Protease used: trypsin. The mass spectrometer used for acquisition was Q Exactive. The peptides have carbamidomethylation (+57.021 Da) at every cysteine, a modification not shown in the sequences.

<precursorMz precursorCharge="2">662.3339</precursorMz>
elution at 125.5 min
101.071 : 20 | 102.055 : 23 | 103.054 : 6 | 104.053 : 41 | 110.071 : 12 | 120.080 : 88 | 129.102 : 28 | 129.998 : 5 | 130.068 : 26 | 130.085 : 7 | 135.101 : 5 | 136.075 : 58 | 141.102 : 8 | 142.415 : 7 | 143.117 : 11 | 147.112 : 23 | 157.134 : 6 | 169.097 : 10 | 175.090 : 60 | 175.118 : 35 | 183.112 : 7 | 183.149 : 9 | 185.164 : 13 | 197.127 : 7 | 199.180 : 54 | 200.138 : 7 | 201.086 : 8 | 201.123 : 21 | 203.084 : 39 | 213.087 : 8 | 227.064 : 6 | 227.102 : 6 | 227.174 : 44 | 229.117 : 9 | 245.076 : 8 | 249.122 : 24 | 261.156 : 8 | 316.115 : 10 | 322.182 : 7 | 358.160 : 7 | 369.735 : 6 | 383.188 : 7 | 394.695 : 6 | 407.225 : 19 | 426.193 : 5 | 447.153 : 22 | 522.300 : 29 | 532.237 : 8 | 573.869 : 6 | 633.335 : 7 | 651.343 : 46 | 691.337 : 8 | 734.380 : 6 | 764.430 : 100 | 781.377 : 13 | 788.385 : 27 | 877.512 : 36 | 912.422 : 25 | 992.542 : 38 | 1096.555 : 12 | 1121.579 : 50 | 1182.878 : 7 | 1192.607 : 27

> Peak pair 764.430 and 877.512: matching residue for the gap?
The distance between the peaks is 113.082, which fits the residue mass of leucine or isoleucine (L/I), 113.084.

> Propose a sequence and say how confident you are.
MAEDILETFVR (prob. 99%)

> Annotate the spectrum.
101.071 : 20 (none) | 102.055 : 23 (imm(E)) | 103.054 : 6 (none) | 104.053 : 41 (imm(M)) | 110.071 : 12 (none) | 120.080 : 88 (imm(F)) | 129.102 : 28 (none) | 129.998 : 5 (none) | 130.068 : 26 (none) | 130.085 : 7 (none) | 135.101 : 5 (none) | 136.075 : 58 (none) | 141.102 : 8 (none) | 142.415 : 7 (none) | 143.117 : 11 (none) | 147.112 : 23 (none) | 157.134 : 6 (none) | 169.097 : 10 (none) | 175.090 : 60 (a2) | 175.118 : 35 (y1) | 183.112 : 7 (none) | 183.149 : 9 (none) | 185.164 : 13 (none) | 197.127 : 7 (none) | 199.180 : 54 (IL-CO internal) | 200.138 : 7 (none) | 201.086 : 8 (AE internal) | 201.123 : 21 (DI-CO internal) | 203.084 : 39 (b2) | 213.087 : 8 (none) | 227.064 : 6 (ED-H2O internal) | 227.102 : 6 (none) | 227.174 : 44 (IL internal) | 229.117 : 9 (DI internal) | 245.076 : 8 (ED internal) | 249.122 : 24 (TF internal) | 261.156 : 8 (none) | 316.115 : 10 (AED internal) | 322.182 : 7 (none) | 358.160 : 7 (EDI internal) | 369.735 : 6 (none) | 383.188 : 7 (none) | 394.695 : 6 (none) | 407.225 : 19 (none) | 426.193 : 5 (none) | 447.153 : 22 (b4) | 522.300 : 29 (y4) | 532.237 : 8 (none) | 573.869 : 6 (none) | 633.335 : 7 (y5-H2O) | 651.343 : 46 (y5) | 691.337 : 8 (none) | 734.380 : 6 (none) | 764.430 : 100 (y6) | 781.377 : 13 (none) | 788.385 : 27 (none) | 877.512 : 36 (y7) | 912.422 : 25 (none) | 992.542 : 38 (y8) | 1096.555 : 12 (none) | 1121.579 : 50 (y9) | 1182.878 : 7 (none) | 1192.607 : 27 (y10)